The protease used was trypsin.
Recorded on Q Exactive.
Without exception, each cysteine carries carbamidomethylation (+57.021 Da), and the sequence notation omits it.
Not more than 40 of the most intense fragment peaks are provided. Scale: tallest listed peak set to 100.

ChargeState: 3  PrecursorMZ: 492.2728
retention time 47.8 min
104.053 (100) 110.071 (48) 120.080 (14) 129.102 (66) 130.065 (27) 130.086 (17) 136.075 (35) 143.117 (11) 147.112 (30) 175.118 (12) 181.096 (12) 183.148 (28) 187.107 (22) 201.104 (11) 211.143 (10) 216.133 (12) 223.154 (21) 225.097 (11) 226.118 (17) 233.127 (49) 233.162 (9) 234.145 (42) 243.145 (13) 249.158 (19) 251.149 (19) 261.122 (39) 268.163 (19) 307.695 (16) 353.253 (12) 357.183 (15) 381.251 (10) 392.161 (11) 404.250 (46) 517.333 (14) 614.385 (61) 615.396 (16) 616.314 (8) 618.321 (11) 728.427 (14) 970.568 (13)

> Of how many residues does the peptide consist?
It contains 13 residues.

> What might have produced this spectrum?
MPYINKNPIGLSK - 99%

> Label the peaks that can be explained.
- imm M, 104.053
- y1-H2O, 129.102
- y6, 614.385
- internal-PY-CO, 233.127
- y4, 404.250
- y2, 234.145
- internal-PY, 261.122
- imm Y, 136.075
- y1, 147.112
- internal-PI-CO, 183.148
- internal-PIG, 268.163
- y1-NH3, 130.086
- y6^2, 307.695
- y5, 517.333
- y7, 728.427
- internal-NK, 243.145
- y9, 970.568
- y2-H2O, 216.133
- a2, 201.104
- b3, 392.161
- internal-PIGL, 381.251
- internal-PI, 211.143